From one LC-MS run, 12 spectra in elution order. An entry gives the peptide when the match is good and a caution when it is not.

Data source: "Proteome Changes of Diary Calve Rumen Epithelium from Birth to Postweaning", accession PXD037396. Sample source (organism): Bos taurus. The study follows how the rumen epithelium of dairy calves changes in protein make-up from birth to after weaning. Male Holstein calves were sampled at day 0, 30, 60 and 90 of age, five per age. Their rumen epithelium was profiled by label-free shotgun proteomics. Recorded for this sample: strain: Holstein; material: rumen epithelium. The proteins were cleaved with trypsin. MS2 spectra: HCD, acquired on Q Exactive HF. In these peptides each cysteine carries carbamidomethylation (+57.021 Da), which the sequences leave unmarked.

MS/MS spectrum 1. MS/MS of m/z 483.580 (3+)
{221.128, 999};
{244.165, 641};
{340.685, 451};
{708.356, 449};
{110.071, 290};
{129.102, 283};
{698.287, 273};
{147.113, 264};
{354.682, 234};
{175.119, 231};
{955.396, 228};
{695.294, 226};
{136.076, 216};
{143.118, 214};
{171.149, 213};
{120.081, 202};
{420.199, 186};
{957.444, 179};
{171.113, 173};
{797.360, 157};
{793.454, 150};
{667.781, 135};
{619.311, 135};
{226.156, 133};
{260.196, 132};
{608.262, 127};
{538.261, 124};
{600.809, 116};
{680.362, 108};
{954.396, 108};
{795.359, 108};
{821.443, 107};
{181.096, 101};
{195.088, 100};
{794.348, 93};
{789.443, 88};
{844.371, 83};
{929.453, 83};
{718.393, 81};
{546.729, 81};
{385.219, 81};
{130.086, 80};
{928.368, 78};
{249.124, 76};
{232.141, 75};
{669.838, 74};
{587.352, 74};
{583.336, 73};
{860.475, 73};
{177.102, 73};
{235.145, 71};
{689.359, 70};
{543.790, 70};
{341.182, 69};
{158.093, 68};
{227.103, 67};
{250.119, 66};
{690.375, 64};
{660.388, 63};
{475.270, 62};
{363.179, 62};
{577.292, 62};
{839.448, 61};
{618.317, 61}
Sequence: TFGGPEAAHSHLPK (confidence 0.99)
What each peak is: 221.128 (a2), 244.165 (y2), 110.071 (imm. H), 129.102 (y1-H2O), 147.113 (y1), 120.081 (imm. F), 226.156 (y2-H2O), 600.809 (y12 2+), 789.443 (y7), 718.393 (y6), 130.086 (y1-NH3), 249.124 (b2), 860.475 (y8), 543.790 (y10 2+)
Likely also present: IGQGHCVSGMGMGR, charge 3, m/z 482.89; its peaks: 171.113 (b2), 175.119 (y1), 232.141 (y2), 363.179 (y3), 608.262 (y6), 695.294 (y7), 954.396 (y9)

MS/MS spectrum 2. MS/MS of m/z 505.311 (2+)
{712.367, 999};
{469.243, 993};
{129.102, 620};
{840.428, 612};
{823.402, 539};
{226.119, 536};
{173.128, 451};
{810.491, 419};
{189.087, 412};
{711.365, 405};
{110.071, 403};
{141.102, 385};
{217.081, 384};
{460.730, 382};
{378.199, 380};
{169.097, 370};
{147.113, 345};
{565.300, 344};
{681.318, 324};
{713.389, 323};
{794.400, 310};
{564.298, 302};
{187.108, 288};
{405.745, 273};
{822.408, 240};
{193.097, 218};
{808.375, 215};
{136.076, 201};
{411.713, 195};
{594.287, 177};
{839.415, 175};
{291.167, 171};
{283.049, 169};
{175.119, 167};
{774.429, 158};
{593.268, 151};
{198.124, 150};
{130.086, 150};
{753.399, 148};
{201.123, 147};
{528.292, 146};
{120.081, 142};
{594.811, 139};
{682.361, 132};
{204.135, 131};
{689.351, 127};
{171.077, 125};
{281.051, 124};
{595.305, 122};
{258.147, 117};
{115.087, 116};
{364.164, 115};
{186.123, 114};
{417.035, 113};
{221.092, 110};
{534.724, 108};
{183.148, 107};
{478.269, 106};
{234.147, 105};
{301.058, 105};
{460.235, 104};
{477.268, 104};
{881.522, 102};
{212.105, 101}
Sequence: unknown
Seems to contain ions of: APQFSVSGSK, charge 2, m/z 504.26; its peaks: 147.113 (y1), 169.097 (b2), 234.147 (y2), 291.167 (y3), 378.199 (y4), 477.268 (y5), 564.298 (y6), 711.365 (y7)

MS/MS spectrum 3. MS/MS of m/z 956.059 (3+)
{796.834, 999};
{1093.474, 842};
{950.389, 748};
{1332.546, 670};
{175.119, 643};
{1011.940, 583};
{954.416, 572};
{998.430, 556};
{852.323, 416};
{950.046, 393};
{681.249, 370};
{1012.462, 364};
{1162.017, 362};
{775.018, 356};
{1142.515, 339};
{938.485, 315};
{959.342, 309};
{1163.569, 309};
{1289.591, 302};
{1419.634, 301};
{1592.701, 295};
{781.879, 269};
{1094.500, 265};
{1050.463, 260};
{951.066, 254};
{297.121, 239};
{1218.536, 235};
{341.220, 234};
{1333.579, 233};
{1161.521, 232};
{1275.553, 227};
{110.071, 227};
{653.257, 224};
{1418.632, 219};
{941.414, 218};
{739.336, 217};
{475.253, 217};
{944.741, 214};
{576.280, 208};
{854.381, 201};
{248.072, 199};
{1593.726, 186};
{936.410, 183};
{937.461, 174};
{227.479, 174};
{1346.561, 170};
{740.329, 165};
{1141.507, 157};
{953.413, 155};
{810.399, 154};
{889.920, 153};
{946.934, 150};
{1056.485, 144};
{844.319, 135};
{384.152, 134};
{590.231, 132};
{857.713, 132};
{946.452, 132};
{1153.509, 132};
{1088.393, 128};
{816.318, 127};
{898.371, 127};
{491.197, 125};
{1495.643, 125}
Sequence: (-17.03)-QGQSCHYDETDRQDLSSHYGQTDR (confidence 0.99)
What each peak is: 1093.474 (y18 2+), 950.389 (prec-NH3 3+), 175.119 (y1), 1011.940 (y17 2+), 954.416 (y16 2+), 852.323 (b14 2+), 950.046 (prec-H2O 3+), 681.249 (b6), 1162.017 (y19 2+), 959.342 (b8), 781.879 (y13 2+), 1050.463 (y9), 297.121 (b3), 110.071 (imm. H), 739.336 (y6), 576.280 (y5), 248.072 (int SC), 889.920 (y15 2+), 844.319 (b7), 384.152 (b4), 1153.509 (y19-NH3 2+), 1088.393 (b9), 816.318 (a7)

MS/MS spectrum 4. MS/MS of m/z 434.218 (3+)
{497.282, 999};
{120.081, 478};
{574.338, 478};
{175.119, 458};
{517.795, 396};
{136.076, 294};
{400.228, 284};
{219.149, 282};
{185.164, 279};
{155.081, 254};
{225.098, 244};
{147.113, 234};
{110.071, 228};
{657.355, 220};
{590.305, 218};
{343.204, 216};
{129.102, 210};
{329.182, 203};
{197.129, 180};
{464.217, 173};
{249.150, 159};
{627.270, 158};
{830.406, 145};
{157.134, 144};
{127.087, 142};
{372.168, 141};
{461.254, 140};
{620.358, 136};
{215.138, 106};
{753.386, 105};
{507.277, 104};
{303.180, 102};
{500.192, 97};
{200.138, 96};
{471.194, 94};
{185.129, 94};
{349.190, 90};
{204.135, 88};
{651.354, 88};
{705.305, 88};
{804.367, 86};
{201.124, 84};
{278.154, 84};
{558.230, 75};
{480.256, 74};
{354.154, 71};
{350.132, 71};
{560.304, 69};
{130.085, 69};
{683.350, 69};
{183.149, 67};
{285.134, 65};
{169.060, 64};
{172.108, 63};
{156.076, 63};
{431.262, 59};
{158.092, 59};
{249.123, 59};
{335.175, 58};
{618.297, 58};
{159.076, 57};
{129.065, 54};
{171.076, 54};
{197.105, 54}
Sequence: VFSHFADPGPAR (confidence 0.99)
What each peak is: 497.282 (y5), 120.081 (imm. F), 175.119 (y1), 400.228 (y4), 219.149 (a2), 110.071 (imm. H), 590.305 (a5), 343.204 (y3), 249.150 (y5 2+), 830.406 (y8), 372.168 (int FSH), 471.194 (int HFAD), 804.367 (b7), 480.256 (y5-NH3), 354.154 (int FSH-H2O), 683.350 (y7), 172.108 (y3 2+), 158.092 (y1-NH3), 618.297 (b5)

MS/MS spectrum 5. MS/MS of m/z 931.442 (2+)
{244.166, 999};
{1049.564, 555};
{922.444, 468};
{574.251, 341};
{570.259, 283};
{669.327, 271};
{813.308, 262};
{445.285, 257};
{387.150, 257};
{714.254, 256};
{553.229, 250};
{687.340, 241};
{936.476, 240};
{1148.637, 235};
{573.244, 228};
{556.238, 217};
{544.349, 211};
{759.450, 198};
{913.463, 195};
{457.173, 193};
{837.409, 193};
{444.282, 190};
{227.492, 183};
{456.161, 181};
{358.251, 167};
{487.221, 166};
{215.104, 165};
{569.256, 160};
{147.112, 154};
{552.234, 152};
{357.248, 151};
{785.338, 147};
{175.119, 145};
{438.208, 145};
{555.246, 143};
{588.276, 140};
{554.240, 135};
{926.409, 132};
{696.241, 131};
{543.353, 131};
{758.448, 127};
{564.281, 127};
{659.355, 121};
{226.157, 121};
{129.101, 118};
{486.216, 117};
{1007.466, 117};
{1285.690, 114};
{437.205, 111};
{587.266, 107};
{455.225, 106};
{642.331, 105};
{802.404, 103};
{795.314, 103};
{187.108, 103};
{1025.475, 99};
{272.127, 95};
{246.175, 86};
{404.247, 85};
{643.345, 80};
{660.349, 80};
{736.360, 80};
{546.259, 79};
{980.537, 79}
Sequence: EEGCTHVIVTTACGSLK (confidence 0.99)
What each peak is: 1049.564 (y10), 922.444 (prec-H2O 2+), 813.308 (b7), 714.254 (b6), 936.476 (y9), 1148.637 (y11), 837.409 (y8), 147.112 (y1), 926.409 (b8), 696.241 (b6-H2O), 564.281 (y5), 129.101 (y1-H2O), 1007.466 (b9-H2O), 1285.690 (y12), 802.404 (y15 2+), 795.314 (b7-H2O), 1025.475 (b9), 404.247 (y4), 643.345 (y12 2+), 736.360 (y7)

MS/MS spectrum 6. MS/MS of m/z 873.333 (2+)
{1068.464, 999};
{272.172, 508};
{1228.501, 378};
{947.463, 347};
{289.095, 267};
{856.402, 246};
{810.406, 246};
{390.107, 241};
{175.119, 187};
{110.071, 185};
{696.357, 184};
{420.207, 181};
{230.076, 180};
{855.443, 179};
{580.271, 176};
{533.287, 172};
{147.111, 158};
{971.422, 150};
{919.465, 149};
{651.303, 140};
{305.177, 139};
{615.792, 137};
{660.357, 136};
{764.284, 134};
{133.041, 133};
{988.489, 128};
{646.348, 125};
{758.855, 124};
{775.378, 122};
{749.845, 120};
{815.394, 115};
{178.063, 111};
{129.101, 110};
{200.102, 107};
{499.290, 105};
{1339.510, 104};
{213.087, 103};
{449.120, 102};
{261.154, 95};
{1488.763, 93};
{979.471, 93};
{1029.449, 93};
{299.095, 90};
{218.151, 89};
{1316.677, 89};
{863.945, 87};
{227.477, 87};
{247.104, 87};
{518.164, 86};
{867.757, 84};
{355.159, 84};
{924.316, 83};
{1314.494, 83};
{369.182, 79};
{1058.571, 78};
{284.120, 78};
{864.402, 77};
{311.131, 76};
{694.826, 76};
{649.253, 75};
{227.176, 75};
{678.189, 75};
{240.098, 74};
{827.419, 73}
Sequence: DNCQCPDCYLDSAK (confidence 0.99)
What each peak is: 1068.464 (y9), 1228.501 (y10), 856.402 (y7), 390.107 (b3), 696.357 (y6), 420.207 (y4), 230.076 (b2), 533.287 (y5), 147.111 (y1), 971.422 (y8), 305.177 (y3), 764.284 (int PDCYLD), 133.041 (imm. C(cam)), 129.101 (y1-H2O), 1339.510 (y11-NH3), 218.151 (y2), 518.164 (b4), 678.189 (b5)

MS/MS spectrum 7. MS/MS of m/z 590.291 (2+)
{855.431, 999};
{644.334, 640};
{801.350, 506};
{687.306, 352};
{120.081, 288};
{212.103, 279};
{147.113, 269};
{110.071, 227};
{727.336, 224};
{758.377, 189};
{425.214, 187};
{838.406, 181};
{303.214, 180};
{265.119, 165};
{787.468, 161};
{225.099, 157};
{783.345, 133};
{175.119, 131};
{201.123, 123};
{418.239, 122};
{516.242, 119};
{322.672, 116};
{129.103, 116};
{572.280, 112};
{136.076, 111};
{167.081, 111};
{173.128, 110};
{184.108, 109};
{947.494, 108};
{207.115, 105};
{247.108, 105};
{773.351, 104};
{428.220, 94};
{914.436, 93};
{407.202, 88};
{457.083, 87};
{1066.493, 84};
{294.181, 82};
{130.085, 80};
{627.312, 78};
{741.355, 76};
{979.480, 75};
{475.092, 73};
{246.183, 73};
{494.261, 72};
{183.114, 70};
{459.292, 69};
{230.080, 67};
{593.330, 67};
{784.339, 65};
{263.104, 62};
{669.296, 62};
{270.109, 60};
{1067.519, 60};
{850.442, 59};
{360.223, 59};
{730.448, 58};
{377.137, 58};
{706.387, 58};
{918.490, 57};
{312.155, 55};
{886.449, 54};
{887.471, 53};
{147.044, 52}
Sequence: LSEEQVAEFK (confidence 0.90)
What each peak is: 120.081 (imm. F), 147.113 (y1), 201.123 (b2), 129.103 (y1-H2O), 173.128 (a2), 1066.493 (y9), 294.181 (y2), 130.085 (y1-NH3), 979.480 (y8), 494.261 (y4), 183.114 (b2-H2O), 593.330 (y5), 312.155 (b3-H2O)

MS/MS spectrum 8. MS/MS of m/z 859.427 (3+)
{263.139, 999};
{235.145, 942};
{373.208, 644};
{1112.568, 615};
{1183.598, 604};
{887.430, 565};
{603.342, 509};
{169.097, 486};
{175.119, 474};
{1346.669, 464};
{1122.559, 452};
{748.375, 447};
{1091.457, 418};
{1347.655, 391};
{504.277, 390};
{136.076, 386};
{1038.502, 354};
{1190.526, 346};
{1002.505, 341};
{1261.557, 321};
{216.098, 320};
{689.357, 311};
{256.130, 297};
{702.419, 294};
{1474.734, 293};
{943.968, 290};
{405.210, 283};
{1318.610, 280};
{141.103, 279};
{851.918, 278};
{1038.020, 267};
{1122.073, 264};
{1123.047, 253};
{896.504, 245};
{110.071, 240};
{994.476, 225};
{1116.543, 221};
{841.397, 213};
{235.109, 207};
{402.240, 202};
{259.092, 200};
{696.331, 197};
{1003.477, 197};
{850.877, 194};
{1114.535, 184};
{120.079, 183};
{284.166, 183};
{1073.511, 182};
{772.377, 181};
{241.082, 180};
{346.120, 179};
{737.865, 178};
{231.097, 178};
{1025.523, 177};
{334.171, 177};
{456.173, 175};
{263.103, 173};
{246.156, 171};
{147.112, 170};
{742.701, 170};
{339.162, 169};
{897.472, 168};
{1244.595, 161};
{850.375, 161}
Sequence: VYAPASTLGNQQYASEGHVVVTER (confidence 0.99)
What each peak is: 263.139 (b2), 235.145 (a2), 373.208 (int ASTL), 1112.568 (y10), 1183.598 (y11), 887.430 (y16 2+), 603.342 (y5), 169.097 (int AP), 175.119 (y1), 1346.669 (y12), 748.375 (y21 3+), 504.277 (y4), 136.076 (imm. Y), 256.130 (int PAS), 702.419 (y6), 1474.734 (y13), 943.968 (y17 2+), 405.210 (y3), 141.103 (int AP-CO), 1038.020 (y19 2+), 1122.073 (y21 2+), 896.504 (y8), 110.071 (imm. H), 994.476 (y18 2+), 235.109 (int YA), 1073.511 (y20 2+), 737.865 (y13 2+), 231.097 (int TE), 1025.523 (y9), 334.171 (b3)

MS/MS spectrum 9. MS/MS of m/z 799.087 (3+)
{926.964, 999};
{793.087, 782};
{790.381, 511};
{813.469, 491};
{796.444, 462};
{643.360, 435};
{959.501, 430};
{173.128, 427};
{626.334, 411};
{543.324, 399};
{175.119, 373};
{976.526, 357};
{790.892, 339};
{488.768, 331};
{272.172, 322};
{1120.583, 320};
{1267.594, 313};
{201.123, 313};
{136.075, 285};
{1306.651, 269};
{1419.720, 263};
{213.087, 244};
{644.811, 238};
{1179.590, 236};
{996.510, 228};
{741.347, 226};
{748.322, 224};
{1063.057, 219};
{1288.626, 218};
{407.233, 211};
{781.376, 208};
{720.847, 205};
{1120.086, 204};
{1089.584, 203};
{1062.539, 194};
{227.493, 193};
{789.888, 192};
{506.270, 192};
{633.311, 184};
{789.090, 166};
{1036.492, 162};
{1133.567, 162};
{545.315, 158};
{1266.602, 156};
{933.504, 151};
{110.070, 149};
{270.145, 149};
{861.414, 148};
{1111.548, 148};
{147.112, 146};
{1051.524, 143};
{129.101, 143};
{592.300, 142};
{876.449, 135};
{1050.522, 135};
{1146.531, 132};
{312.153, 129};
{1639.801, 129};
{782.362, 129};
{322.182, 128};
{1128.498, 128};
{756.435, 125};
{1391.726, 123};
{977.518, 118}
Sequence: LSSVRPGGFGSSSSLYGLGASRPR (confidence 0.90)
What each peak is: 926.964 (y19 2+), 793.087 (prec-H2O 3+), 813.469 (y8), 796.444 (y8-NH3), 643.360 (y6), 959.501 (y9-NH3), 173.128 (a2), 626.334 (y6-NH3), 543.324 (b5), 175.119 (y1), 976.526 (y9), 488.768 (y9 2+), 272.172 (y2), 201.123 (b2), 136.075 (imm. Y), 1306.651 (b14), 1419.720 (b15), 644.811 (b14-H2O 2+), 996.510 (y20-NH3 2+), 1288.626 (b14-H2O), 407.233 (y8 2+), 1062.539 (b22 2+), 545.315 (y10 2+), 270.145 (b3-H2O), 1639.801 (b17), 322.182 (y6 2+), 756.435 (y7), 1391.726 (a15)

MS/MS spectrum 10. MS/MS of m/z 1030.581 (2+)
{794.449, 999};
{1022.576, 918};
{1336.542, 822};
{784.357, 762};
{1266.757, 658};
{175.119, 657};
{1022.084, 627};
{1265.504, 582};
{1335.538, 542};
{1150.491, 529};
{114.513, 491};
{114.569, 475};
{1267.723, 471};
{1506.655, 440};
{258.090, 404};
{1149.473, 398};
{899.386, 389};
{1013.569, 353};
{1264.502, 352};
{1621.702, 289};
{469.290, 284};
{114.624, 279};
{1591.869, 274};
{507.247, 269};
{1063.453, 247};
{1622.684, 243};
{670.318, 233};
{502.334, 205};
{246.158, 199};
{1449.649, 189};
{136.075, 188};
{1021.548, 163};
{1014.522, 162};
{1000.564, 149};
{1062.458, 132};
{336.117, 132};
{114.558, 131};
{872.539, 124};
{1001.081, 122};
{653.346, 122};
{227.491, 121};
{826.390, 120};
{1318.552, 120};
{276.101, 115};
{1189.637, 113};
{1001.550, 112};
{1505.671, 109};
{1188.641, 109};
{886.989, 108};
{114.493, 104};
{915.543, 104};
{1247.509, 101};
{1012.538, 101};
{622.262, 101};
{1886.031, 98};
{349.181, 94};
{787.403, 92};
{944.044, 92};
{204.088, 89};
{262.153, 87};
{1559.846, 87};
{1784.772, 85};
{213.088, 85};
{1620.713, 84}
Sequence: AALGRPLDKHEGALETLLR (confidence 0.90)
What each peak is: 794.449 (b8), 175.119 (y1), 1022.084 (prec-NH3 2+), 469.290 (b5), 1591.869 (y14), 502.334 (y4), 1189.637 (b11 isotope), 1001.550 (y9), 1188.641 (b11), 886.989 (b17 2+), 1886.031 (b18)

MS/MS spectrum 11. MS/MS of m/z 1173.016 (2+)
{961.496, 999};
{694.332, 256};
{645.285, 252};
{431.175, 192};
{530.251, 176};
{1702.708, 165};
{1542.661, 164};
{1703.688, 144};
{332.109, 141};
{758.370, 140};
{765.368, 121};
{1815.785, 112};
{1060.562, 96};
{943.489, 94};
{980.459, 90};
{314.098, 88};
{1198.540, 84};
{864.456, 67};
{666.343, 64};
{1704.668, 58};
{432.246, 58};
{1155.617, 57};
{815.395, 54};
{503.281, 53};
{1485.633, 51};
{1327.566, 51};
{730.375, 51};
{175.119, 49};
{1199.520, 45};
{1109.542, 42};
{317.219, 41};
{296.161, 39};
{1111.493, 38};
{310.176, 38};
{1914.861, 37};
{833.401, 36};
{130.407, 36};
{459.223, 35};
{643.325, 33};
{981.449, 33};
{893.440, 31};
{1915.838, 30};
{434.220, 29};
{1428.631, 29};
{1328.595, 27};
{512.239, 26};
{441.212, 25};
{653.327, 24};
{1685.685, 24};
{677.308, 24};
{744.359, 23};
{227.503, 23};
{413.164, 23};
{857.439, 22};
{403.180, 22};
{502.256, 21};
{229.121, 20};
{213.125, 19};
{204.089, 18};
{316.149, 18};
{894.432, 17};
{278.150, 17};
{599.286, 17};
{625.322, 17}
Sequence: DSEVVLCGGTESMSQAPYCVR (confidence 0.99)
What each peak is: 694.332 (y5), 431.175 (b4), 530.251 (b5), 1702.708 (y15), 1542.661 (y14), 332.109 (b3), 765.368 (y6), 1815.785 (y16), 980.459 (y8), 314.098 (b3-H2O), 1198.540 (y10), 1485.633 (y13), 1327.566 (y11), 175.119 (y1), 1111.493 (y9), 1914.861 (y17), 643.325 (b6), 893.440 (y7), 434.220 (y3), 1428.631 (y12), 512.239 (b5-H2O), 1685.685 (y15-NH3), 677.308 (y5-NH3), 413.164 (b4-H2O), 403.180 (a4), 316.149 (int SEV), 625.322 (b6-H2O)

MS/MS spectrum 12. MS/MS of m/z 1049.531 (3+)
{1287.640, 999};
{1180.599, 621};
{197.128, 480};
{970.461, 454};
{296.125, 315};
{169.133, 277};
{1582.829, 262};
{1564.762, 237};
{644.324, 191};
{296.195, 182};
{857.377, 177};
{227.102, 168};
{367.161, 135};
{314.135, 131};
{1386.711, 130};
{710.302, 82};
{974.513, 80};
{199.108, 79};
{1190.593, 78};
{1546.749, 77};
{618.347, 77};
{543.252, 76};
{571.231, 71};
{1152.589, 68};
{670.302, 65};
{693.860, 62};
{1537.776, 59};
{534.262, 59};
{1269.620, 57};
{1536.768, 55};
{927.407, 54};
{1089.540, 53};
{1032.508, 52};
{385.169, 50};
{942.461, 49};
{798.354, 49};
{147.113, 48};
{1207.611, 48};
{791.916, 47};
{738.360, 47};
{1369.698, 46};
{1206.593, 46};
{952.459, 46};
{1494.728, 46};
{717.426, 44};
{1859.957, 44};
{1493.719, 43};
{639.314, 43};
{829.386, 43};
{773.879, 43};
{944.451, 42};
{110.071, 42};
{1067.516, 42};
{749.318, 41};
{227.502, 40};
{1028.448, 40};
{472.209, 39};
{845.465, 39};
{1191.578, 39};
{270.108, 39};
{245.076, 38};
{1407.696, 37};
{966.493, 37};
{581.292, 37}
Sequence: DEASGLHFLPLPESAPVVPTDEQVQETLK (confidence 0.99)
What each peak is: 1287.640 (y11), 1180.599 (b11), 197.128 (int PV), 970.461 (b9), 296.125 (int PES-H2O), 169.133 (int PV-CO), 1582.829 (y14), 1564.762 (b15), 644.324 (y11 2+), 296.195 (int PVV), 857.377 (b8), 227.102 (int PE), 314.135 (int PES), 1386.711 (y12), 710.302 (b7), 974.513 (y8), 199.108 (int PT), 1190.593 (y10), 1546.749 (b15-H2O), 618.347 (y5), 571.231 (int PTDEQ), 670.302 (int PTDEQV), 693.860 (y12 2+), 1537.776 (a15 isotope), 534.262 (b10 2+), 1269.620 (y11-H2O), 1536.768 (a15), 1089.540 (y9), 385.169 (int PESA), 942.461 (a9), 147.113 (y1), 791.916 (y14 2+), 738.360 (b14-H2O 2+), 1369.698 (y12-NH3), 1206.593 (b23-H2O 2+), 952.459 (b9-H2O), 1494.728 (b14 isotope), 1859.957 (b18), 1493.719 (b14), 829.386 (a8), 773.879 (b15-H2O 2+), 110.071 (imm. H), 1067.516 (b10), 845.465 (y7), 245.076 (b2), 581.292 (int PESAPV)